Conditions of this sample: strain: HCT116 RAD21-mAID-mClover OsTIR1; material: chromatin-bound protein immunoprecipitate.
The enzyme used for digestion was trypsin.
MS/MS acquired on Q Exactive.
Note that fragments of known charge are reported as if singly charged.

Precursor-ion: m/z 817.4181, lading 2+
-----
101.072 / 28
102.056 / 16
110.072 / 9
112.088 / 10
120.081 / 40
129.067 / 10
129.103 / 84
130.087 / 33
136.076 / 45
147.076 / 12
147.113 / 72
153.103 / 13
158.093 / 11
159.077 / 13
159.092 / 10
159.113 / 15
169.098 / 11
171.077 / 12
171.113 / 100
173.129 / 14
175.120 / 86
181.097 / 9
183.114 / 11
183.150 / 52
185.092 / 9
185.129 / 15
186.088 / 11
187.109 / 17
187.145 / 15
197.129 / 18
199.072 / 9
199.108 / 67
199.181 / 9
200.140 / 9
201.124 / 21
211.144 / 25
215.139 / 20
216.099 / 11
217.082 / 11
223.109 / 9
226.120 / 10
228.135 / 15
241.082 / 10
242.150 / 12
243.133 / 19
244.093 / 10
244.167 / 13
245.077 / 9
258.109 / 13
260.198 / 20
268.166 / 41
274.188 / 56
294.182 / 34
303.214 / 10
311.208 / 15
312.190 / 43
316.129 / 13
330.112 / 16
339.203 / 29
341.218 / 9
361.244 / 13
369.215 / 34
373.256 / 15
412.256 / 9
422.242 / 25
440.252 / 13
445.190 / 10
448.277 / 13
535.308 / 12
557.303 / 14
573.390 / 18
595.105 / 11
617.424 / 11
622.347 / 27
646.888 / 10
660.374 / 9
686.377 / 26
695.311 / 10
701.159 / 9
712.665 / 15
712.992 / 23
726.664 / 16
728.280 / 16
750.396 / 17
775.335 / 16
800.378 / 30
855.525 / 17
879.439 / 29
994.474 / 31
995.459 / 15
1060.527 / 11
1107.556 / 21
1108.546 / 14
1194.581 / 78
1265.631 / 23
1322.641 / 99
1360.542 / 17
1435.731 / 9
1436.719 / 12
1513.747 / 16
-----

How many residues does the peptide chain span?
A total of 16 residues.

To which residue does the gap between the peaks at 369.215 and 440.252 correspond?
The spacing comes out at 71.037. That corresponds to alanine (A), residue mass 71.037.

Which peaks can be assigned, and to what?
a2 = 171.113, y13 = 1322.641, y1-H2O = 129.103, y11 = 1194.581, y1 = 147.113, b2 = 199.108, b3 = 312.190, int(PLG) = 268.166, b4 = 369.215, b3-H2O = 294.182, y1-NH3 = 130.087, y9 = 994.474, int(PLGA) = 339.203, y8 = 879.439, imm Q = 101.072, y6 = 622.347, b5-H2O = 422.242, y12 = 1265.631, y10 = 1107.556, y2 = 260.198, y7 = 750.396, imm E = 102.056, b10-NH3 = 995.459, y4 = 448.277, y3 = 361.244, b5 = 440.252, y5 = 535.308, int(LGA) = 242.150, int(GAS) = 216.099, b2-H2O = 181.097, a4 = 341.218, a5 = 412.256, y14 = 1435.731

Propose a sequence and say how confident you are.
TPLGASLDEQSSSTLK
Certainty: very strong, 99%
Not ruled out: n/a

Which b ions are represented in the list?
b2, b3, b4 and b5.

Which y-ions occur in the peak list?
y1, y2, y3, y4, y5, y6, y7, y8, y9, y10, y11, y12, y13 and y14.